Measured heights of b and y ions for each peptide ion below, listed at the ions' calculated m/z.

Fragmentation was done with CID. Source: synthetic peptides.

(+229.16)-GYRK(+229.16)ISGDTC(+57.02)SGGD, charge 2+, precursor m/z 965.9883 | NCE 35
596.198	3	y6+
606.356	1	b3+
610.879	3	b7++
668.393	100	b8++
718.917	3	b9++
798.932	4	b10++
822.896	1	y13++
842.448	3	b11++
855.279	1	y9+
870.959	8	b12++
899.470	20	b13++
1076.698	3	b5+
1163.730	3	b6+
1335.779	9	b8+

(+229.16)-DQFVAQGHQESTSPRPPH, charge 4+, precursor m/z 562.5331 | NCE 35
230.794	2	y6+++
253.130	4	y2+
253.645	4	y4++
293.487	1	y8+++
302.172	12	y5++
336.502	3	y9+++
345.197	22	b1+
350.182	12	y3+
379.188	2	y10+++
396.212	8	y7++
424.874	12	y11+++
439.728	6	y8++
443.881	16	y12+++
473.256	33	b2+
486.568	11	y13+++
504.249	18	y9++
506.283	17	y4+
510.247	38	y14+++
543.269	33	y15+++
556.788	4	b8++
568.278	3	y10++
592.292	9	y16+++
603.336	68	y5+
620.324	91	b3+
633.317	92	b15+++
634.978	23	y17+++
636.808	34	y11++
665.318	57	y12++
685.339	33	b10++
690.368	20	y6+
698.018	84	b17+++
719.393	51	b4+
728.855	11	b11++
729.348	30	y13++
764.866	100	y14++
779.378	7	b12++
790.430	19	b5+
791.416	12	y7+
814.400	12	y15++
822.894	5	b13++
871.421	4	b14++
878.448	11	y8+
887.935	2	y16++
918.488	8	b6+
949.471	3	b15++
951.964	2	y17++
975.510	10	b7+
1007.490	5	y9+
1135.549	3	y10+

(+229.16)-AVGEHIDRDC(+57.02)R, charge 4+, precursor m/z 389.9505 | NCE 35
175.119	2	y1+
301.207	16	b1+
324.487	2	y7+++
335.150	62	y2+
361.156	37	y5++
362.203	42	b5++
367.502	5	y8+++
369.875	5	b8+++
400.276	15	b2+
408.217	56	b9+++
417.698	100	y6++
418.745	11	b6++
419.532	4	y10+++
450.177	3	y3+
457.297	31	b3+
461.561	6	b10+++
476.258	11	b7++
486.227	41	y7++
550.749	3	y8++
579.259	12	y9++
586.340	52	b4+
606.278	1	y4+
628.794	5	y10++
723.399	2	b5+

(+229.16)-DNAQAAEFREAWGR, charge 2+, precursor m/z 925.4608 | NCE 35
345.197	3	b1+
459.240	2	b2+
461.238	2	y7++
489.257	6	y4+
530.277	2	b3+
616.815	1	b9++
618.299	4	y5+
658.336	6	b4+
681.336	1	b10++
696.344	2	y12++
716.855	2	b11++
729.373	6	b5+
753.366	100	y13++
800.410	5	b6+
809.894	3	b12++
838.405	10	b13++
929.453	3	b7+
1076.521	2	b8+
1192.586	1	y10+
1232.622	2	b9+
1361.665	5	b10+
1505.724	2	y13+
1675.803	3	b13+